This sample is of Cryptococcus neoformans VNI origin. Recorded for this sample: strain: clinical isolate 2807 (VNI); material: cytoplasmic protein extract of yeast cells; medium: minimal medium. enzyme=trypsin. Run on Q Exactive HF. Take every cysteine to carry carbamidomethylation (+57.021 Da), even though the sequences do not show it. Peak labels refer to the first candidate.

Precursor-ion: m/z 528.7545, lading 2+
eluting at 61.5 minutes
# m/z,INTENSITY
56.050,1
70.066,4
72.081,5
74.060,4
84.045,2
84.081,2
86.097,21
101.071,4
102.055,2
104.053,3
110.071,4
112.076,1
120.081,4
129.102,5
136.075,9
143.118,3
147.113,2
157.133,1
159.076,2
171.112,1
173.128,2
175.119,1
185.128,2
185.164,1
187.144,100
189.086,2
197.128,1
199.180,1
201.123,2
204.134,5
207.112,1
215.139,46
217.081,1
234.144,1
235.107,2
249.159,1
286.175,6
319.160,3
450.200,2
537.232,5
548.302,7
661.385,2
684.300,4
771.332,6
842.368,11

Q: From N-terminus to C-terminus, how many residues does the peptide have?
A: It has 10 residues.

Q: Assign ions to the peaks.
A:
mz,ion
74.060,a1
84.081,imm K-NH3
86.097,imm L/I
104.053,imm M
120.081,imm F
129.102,y1-H2O
147.113,y1
157.133,int LA-CO
159.076,int AS
185.128,int LA
187.144,a2
197.128,b2-H2O
204.134,y2
207.112,int SF-CO
215.139,b2
235.107,int SF
286.175,b3
319.160,y3
450.200,y4
537.232,y5
684.300,y6
771.332,y7
842.368,y8

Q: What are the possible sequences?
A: TLASFSMDGK
P(correct): 99%

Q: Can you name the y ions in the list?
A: y1, y2, y3, y4, y5, y6, y7 and y8.

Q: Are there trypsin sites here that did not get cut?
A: No missed sites.

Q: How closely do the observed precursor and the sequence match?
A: The error is -1.2 ppm, given a calculated m/z of 528.7551.